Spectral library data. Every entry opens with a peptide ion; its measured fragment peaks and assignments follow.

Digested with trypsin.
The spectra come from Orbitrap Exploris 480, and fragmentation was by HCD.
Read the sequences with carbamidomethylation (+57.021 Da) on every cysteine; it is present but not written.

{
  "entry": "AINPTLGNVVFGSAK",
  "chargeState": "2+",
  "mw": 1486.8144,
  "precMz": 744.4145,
  "peaks": [[120.081, 38, "immonium F"], [129.065, 17], [129.102, 58, "y1-H2O"], [130.086, 19, "y1-NH3"], [136.076, 83], [143.117, 16], [147.113, 34, "y1"], [155.081, 11], [157.134, 66, "a2"], [159.092, 9], [169.133, 8], [171.112, 18], [173.129, 13], [175.119, 63], [183.149, 10], [185.129, 36, "b2"], [185.164, 9], [186.088, 10], [187.144, 9], [197.129, 22], [199.108, 15], [200.104, 25], [201.125, 21, "y2-NH3"], [204.135, 19], [212.103, 15], [215.139, 19], [217.130, 9], [228.133, 11], [228.980, 24], [229.119, 16], [254.150, 11], [257.161, 15], [262.139, 8], [265.119, 14], [275.171, 12], [295.139, 14], [299.172, 20, "b3"], [362.205, 16, "y4"], [372.151, 17], [413.251, 9], [443.222, 9], [471.222, 17], [509.272, 22, "y5"], [522.252, 9], [595.332, 26, "y12++"], [608.345, 26, "y6"], [629.374, 100], [635.324, 12], [645.336, 10], [723.367, 9], [726.395, 14], [727.368, 27], [732.348, 10], [821.441, 15, "y8"], [878.472, 71, "y9"], [879.463, 13], [959.470, 11], [991.556, 31, "y10"], [992.543, 13], [1043.515, 10], [1092.615, 20, "y11"], [1171.609, 8], [1189.655, 49, "y12"], [1286.614, 10]]
}
Match probability: 0.98

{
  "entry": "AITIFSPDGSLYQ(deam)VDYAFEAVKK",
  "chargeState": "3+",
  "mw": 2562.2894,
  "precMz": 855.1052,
  "peaks": [[120.081, 37, "immonium F"], [129.102, 34, "y1-H2O"], [136.076, 36, "immonium Y"], [143.118, 7], [147.113, 13, "y1"], [157.099, 7], [157.134, 100, "a2"], [185.097, 8], [185.129, 68, "b2"], [187.144, 81, "internal IT-CO"], [197.129, 11, "internal IT-H2O"], [207.113, 11, "internal FS-CO"], [213.087, 16, "internal PD"], [215.139, 43, "internal IT"], [228.989, 13], [233.164, 10, "internal IF-CO"], [235.108, 11, "internal FS"], [242.149, 8], [261.159, 11, "internal IF"], [268.165, 78, "b3-H2O"], [270.109, 16, "internal PDG"], [275.208, 25, "y2"], [286.176, 70, "b3"], [319.097, 7], [339.130, 13], [353.255, 9], [357.141, 21, "internal SPDG"], [362.206, 8, "internal TIF"], [374.275, 9, "y3"], [381.250, 27, "b4-H2O"], [399.261, 8, "b4"], [442.229, 8], [445.314, 15, "y4"], [452.213, 11], [470.219, 10], [539.244, 7], [557.255, 8], [574.358, 9, "y5"], [633.284, 8, "internal PDGSLY"], [686.321, 7], [721.429, 18, "y6"], [762.334, 11], [792.462, 19, "y7"], [849.373, 7], [859.953, 7], [955.524, 23, "y8"], [956.975, 7, "y17-H2O++"], [957.488, 11], [965.976, 62, "y17++"], [976.423, 7], [1009.492, 28, "y18++"], [1070.553, 41, "y9"], [1083.023, 8, "y19++"], [1116.634, 10], [1169.621, 32, "y10"], [1210.519, 7], [1298.665, 47, "y11"], [1461.728, 53, "y12"], [1574.809, 17, "y13"], [1661.858, 8, "y14"], [1662.839, 7], [1718.887, 7], [1719.859, 8], [1930.935, 8, "y17"]]
}
Match probability: 0.99

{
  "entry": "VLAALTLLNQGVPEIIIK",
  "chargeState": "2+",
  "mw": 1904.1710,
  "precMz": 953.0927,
  "peaks": [[129.102, 6, "y1-H2O"], [130.086, 5, "y1-NH3"], [147.113, 13, "y1"], [185.129, 7, "internal LA"], [185.165, 14, "a2"], [199.180, 5], [213.160, 22, "b2"], [215.139, 5, "internal LT"], [227.103, 16, "internal PE"], [228.966, 6], [228.999, 4], [243.107, 5, "internal NQ"], [256.165, 19, "internal LAA"], [260.197, 14, "y2"], [268.166, 5], [284.197, 36, "b3"], [300.129, 5, "internal NQG"], [310.212, 6], [327.238, 8, "a4"], [339.203, 12], [340.186, 29, "internal PEI"], [341.257, 4], [355.234, 26, "b4"], [357.213, 6, "internal AALT"], [367.234, 4], [369.249, 8, "internal LAAL"], [373.282, 18, "y3"], [381.254, 5], [397.283, 5], [399.199, 6, "internal NQGV"], [423.295, 7], [425.275, 9], [438.270, 14], [440.325, 5, "a5"], [452.287, 13], [453.270, 30, "internal PEII"], [456.282, 6], [468.322, 8, "b5"], [470.297, 7], [480.317, 10], [486.364, 11, "y4"], [496.277, 4], [538.360, 4], [551.355, 29, "b6-H2O"], [565.372, 7], [566.357, 13, "internal PEIII"], [569.365, 14, "b6"], [583.376, 7], [609.357, 5], [664.440, 15, "b7-H2O"], [682.452, 8, "b7"], [712.460, 100, "y6"], [738.388, 4], [795.532, 4, "b8"], [811.528, 7, "y7"], [868.550, 23, "y8"], [964.536, 4], [979.580, 7, "y9-NH3"], [996.606, 7, "y9"], [1094.632, 5], [1110.651, 29, "y10"], [1223.739, 23, "y11"], [1336.813, 12, "y12"], [1437.876, 15, "y13"]]
}
Match probability: 0.99